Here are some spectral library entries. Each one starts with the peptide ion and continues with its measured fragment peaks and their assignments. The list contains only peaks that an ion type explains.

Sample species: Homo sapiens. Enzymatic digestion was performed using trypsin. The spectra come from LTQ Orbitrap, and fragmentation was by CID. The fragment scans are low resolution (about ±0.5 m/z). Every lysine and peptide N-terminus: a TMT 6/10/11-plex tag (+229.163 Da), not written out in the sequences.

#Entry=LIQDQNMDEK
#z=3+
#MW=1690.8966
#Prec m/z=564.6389
Ion m/z,intensity,Ion
343.3,2,b1
376.2,41,y1
377.2,5,y1 iso1
414.2,5,b5++
433.3,11,y5++
456.3,8,b2
471.4,47,b6++
505.3,20,y2
506.3,3,y2 iso1
537.0,100,b7++
558.9,18,precursor-H2O+++
584.3,12,b3
594.4,17,b8++
602.3,5,y3-H2O
620.4,69,y3
658.9,22,b9++
699.2,4,b4
751.2,6,y4
752.4,2,y4 iso1
827.4,10,b5
828.5,2,b5 iso1
865.3,5,y5
941.5,10,b6
942.5,6,b6 iso1
Estimated probability: 99%

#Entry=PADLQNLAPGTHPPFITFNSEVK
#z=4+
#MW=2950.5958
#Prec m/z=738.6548
Ion m/z,intensity,Ion
376.2,61,y1
377.3,10,y1 iso1
475.3,80,y2
476.3,17,y2 iso1
491.5,61,b7++
604.4,15,y3
691.3,13,y4
722.9,10,b12++
754.7,27,y11++
805.4,11,y5
868.5,16,b6
950.6,100,y15++
991.7,17,b17-H2O++
1000.5,12,b17++
1052.6,21,b8
1053.6,8,y7
1074.0,9,b18++
1131.6,31,b19++ or b9-H2O
Estimated probability: 99%

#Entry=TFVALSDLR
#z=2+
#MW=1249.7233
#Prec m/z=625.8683
Ion m/z,intensity,Ion
271.1,4,y2-NH3
288.2,71,y2
331.2,1,b1
478.2,4,b2
577.4,6,b3
616.9,7,precursor-H2O++
648.4,7,b4
761.4,6,b5
762.4,1,b5 iso1
848.4,3,b6
849.6,1,b6 iso1
920.4,4,y8
921.3,1,y8 iso1
945.6,8,b7-H2O
963.4,100,b7
964.4,28,b7 iso1
1076.5,2,b8
Estimated probability: 99%